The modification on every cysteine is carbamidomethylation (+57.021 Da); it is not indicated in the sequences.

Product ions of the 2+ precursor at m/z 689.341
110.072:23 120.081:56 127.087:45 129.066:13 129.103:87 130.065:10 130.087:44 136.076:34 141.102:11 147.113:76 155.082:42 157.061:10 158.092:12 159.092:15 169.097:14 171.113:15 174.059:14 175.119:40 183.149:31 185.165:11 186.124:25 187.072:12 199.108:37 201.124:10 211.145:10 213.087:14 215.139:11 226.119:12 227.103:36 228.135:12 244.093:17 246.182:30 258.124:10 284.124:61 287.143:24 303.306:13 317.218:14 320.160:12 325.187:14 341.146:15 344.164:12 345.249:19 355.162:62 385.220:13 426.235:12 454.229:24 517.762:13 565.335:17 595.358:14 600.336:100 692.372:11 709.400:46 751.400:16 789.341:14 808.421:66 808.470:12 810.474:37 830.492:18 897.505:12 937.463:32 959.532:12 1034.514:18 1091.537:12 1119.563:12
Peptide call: [Acetyl]-MLGPEGGEGYVVK
Posterior probability: 0.99
Other candidates: none in contention
Modifications: acetylation on the N-terminus
Monoisotopic mass: 1376.6646 Da
Cleavages seen: 10 of 12
Source protein: Heterogeneous nuclear ribonucleoprotein F (Hnrnpf, Q9Z2X1)
Location: 2-14
Taxon: Mus musculus
Measured neutral mass: 1376.667 Da
Order taken from the database: G7-E8, G9-Y10
Ions assigned:
y1-H2O: 129.103
y1-NH3: 130.087
immonium Y: 136.076
y1: 147.113
b1: 174.059
internal EGG: 244.093
y2: 246.182
internal GPE: 284.124
b2: 287.143
internal GYV: 320.160
internal GPEG: 341.146
b3: 344.164
y3: 345.249
y10++: 517.762
y5: 565.335
y7: 751.400
y8: 808.421
y9: 937.463
y10: 1034.514
y11: 1091.537
Likely co-fragmented peptide: GAGKAPLNVQFSSPLPGEAVK, 3+, precursor 689.72. Ions: b2 129.066, y3 317.218, b5 385.220, b7 595.358, y6 600.336, b8 709.400, b9 808.470, y8 810.474, y9 897.505

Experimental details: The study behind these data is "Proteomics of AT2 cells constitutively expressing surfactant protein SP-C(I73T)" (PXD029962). The sample under study is from Mus musculus. Conditions of this sample: strain: C57BL/6J; material: isolated lung alveolar type 2 cells; genotype: wild type (WT/CreERT). The enzyme used for digestion was trypsin. Instrument: Q Exactive HF, HCD.